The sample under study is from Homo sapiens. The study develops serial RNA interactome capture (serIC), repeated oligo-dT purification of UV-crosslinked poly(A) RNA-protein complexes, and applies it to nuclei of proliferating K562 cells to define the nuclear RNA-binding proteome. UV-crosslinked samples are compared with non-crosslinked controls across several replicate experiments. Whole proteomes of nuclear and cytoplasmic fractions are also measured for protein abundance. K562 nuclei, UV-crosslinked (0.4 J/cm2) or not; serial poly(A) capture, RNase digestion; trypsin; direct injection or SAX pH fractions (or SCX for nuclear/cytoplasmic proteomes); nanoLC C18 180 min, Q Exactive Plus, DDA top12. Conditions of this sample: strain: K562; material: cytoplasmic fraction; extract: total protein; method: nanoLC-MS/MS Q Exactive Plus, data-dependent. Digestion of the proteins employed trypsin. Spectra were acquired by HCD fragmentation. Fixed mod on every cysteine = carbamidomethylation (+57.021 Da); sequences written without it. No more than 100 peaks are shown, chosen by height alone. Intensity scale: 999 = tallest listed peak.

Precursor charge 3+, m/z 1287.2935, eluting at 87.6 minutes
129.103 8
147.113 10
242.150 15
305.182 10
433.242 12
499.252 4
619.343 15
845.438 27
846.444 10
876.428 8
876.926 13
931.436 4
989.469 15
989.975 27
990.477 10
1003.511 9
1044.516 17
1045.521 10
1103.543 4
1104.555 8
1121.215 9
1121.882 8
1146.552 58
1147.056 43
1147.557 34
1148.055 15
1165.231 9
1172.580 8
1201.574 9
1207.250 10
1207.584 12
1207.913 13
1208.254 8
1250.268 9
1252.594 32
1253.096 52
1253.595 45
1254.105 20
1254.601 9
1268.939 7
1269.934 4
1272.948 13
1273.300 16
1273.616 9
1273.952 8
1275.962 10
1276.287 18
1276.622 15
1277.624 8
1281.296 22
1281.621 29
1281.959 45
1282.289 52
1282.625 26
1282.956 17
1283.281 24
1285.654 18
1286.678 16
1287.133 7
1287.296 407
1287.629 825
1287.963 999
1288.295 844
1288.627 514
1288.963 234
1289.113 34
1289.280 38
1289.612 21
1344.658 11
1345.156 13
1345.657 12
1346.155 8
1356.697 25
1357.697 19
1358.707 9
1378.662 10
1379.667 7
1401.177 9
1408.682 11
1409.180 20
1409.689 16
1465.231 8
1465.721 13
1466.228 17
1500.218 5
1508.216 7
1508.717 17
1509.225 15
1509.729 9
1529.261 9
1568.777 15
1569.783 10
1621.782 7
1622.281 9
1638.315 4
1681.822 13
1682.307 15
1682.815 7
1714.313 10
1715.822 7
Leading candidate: IQQESGCKIQIAPDSGGLPERSCMLTGTPESVQSAK
ID confidence: firm, 99%
Other contenders: n/a
PTMs: only the fixed ones
Error: +0.9 ppm
Matched intensity: 77%
Measured neutral mass: 3858.859 Da
Residues the ladder does not order: I1-Q2, Q3-E4, S5-C7, P13-D14, S15-L18, P19-E20, R21-S22, C23-L25, G27-T28, P29-E30, S31-V32, S34-A35
Marked peaks:
ion	m/z
y1-H2O+	129.10
y1+	147.11
b2+	242.15
y3+	305.18
y4+	433.24
b4+	499.25
y6+	619.34
y8+	845.44
y8+ isotope	846.44
y16++	876.43
b17-NH3++	876.93
b8+	931.44
y18++	989.47
y18++ isotope	989.98
y18++ 2nd isotope	990.48
y10+	1003.51
b9+	1044.52
b9+ isotope	1045.52
y11+	1104.56
y22++	1146.55
y22++ isotope	1147.06
y22++ 2nd isotope	1147.56
y22++ 3rd isotope	1148.06
b10+	1172.58
y24++	1252.59
y24++ isotope	1253.10
y24++ 2nd isotope	1253.60
y24++ 3rd isotope	1254.11
precursor-H2O+++	1281.30
precursor-H2O+++ isotope	1281.62
precursor-H2O+++ 2nd isotope	1281.96
precursor-H2O+++ 3rd isotope	1282.29
b11+	1285.65
precursor+++	1287.30
precursor+++ isotope	1287.63
precursor+++ 2nd isotope	1287.96
precursor+++ 3rd isotope	1288.30
y26++	1344.66
y26++ isotope	1345.16
y26++ 2nd isotope	1345.66
y26++ 3rd isotope	1346.16
b12+	1356.70
b12+ isotope	1357.70
b12+ 2nd isotope	1358.71
b25++	1378.66
y27++	1408.68
y27++ isotope	1409.18
y27++ 2nd isotope	1409.69
y28++	1465.23
y28++ isotope	1465.72
y28++ 2nd isotope	1466.23
b28++	1508.22
y14+	1508.72
y14+ isotope	1509.73
y29++	1529.26
b14+	1568.78
b14+ isotope	1569.78
b32++	1714.31